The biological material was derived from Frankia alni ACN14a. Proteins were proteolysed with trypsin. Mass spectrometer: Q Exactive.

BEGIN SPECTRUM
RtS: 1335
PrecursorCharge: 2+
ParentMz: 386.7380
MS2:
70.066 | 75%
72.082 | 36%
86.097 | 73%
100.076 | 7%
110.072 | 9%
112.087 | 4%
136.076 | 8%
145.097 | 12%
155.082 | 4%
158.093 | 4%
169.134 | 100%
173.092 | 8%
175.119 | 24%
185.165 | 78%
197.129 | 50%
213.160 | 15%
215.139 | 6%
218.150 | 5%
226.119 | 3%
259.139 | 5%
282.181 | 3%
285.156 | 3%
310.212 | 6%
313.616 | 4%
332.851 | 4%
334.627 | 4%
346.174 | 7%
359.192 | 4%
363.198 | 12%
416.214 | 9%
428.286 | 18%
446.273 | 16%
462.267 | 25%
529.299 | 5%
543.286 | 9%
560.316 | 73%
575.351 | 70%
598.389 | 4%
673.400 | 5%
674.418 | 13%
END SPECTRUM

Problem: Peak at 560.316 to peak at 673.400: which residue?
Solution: gap=113.084; residue=leucine or isoleucine (L/I); residue mass=113.084

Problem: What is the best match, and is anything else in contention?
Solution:
#1 VINGLTR (prob. 99%)

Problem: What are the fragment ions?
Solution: 185.165 -> a2 | 560.316 -> y5 | 86.097 -> immonium L/I | 197.129 -> int. LT-H2O | 72.082 -> immonium V | 175.119 -> y1 | 446.273 -> y4 | 213.160 -> b2 | 543.286 -> y5-NH3 | 215.139 -> int. LT | 673.400 -> y6 | 259.139 -> y2-NH3 | 158.093 -> y1-NH3 | 112.087 -> immonium R-NH3 | 285.156 -> int. ING

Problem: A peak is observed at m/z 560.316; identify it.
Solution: For m/z 560.316, the assignment is y5: the last 5 residues (NGLTR), charge 1+.

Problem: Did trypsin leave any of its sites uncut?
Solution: The peptide contains none.